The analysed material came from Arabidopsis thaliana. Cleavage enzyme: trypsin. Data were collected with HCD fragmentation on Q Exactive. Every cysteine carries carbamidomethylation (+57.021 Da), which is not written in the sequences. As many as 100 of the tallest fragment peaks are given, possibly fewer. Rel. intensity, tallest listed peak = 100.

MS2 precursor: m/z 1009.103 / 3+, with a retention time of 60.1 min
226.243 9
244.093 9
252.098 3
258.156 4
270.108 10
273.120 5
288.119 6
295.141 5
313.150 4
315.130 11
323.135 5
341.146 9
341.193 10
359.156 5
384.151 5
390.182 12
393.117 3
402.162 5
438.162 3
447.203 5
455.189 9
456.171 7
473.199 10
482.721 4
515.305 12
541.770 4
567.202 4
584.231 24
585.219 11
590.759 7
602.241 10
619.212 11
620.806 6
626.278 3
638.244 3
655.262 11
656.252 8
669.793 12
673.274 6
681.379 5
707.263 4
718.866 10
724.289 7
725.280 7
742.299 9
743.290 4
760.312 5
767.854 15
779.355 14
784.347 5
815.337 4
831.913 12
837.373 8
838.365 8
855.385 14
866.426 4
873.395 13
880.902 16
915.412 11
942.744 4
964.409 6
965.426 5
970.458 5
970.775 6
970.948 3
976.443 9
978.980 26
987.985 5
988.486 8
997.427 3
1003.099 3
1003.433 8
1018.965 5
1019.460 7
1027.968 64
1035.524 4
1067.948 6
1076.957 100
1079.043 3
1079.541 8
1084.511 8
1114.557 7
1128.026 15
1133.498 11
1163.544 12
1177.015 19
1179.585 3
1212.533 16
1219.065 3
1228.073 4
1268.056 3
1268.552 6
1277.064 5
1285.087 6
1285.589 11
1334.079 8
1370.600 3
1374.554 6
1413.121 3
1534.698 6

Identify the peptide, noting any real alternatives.
* EASANEASLPQS[Phospho]PEPVSASEANPS[Phospho]PSRR (prob. 98%)

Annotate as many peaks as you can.
- y4, 515.305
- y4^2, 258.156
- y6, 779.355
- y6^2, 390.182
- y7^2, 447.203
- y8^2, 482.721
- y10^2, 590.759
- y11^2, 626.278
- y12^2, 669.793
- y14, 1534.698
- y14^2, 767.854
- y16^2, 880.902
- y17^2, 964.409
- y19^2, 1076.957
- y20^2, 1133.498
- y21^2, 1177.015
- y22^2, 1212.533
- y23^2, 1277.064
- y24^2, 1334.079
- y26^2, 1413.121
- b3, 288.119
- b4, 359.156
- b5, 473.199
- b6, 602.241
- b7, 673.274
- b8, 760.312
- b9, 873.395
- y6-H3PO4, 681.379
- y6-H3PO4^2, 341.193
- y10-H3PO4^2, 541.770
- y12-H3PO4^2, 620.806
- y14-H3PO4^2, 718.866
- y16-H3PO4^2, 831.913
- y17-H3PO4^2, 915.412
- y19-H3PO4^2, 1027.968
- y19-H2O^2, 1067.948
- y20-H3PO4^2, 1084.511
- y21-H3PO4^2, 1128.026
- y22-H3PO4^2, 1163.544
- y23-H3PO4^2, 1228.073
- y23-H2O^2, 1268.056
- y23-NH3^2, 1268.552
- y24-H3PO4^2, 1285.087
- b3-H2O, 270.108
- b4-H2O, 341.146
- b5-H2O, 455.189
- b5-NH3, 456.171
- b6-H2O, 584.231
- b6-NH3, 585.219
- b7-H2O, 655.262
- b7-NH3, 656.252
- b8-H2O, 742.299
- b8-NH3, 743.290
- b9-H2O, 855.385
- parent-H3PO4^3, 976.443
- parent-H2O^3, 1003.099
- parent-NH3^3, 1003.433
- NE internal, 244.093
- SAN internal, 273.120
- ANE internal, 315.130
- PQS[Phospho] internal, 393.117
- SANE internal, 402.162
- PQS[Phospho]PE internal, 619.212
- y24-H3PO4^2 iso1, 1285.589

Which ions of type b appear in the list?
b3, b4, b5, b6, b7, b8 and b9.

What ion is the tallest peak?
Identity of m/z 1076.957: y19^2 - the last 19 residues (PQSPEPVSASEANPSPSRR), charge 2+.

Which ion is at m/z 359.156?
It is b4 at m/z 359.156: the first 4 residues (EASA), charge 1+.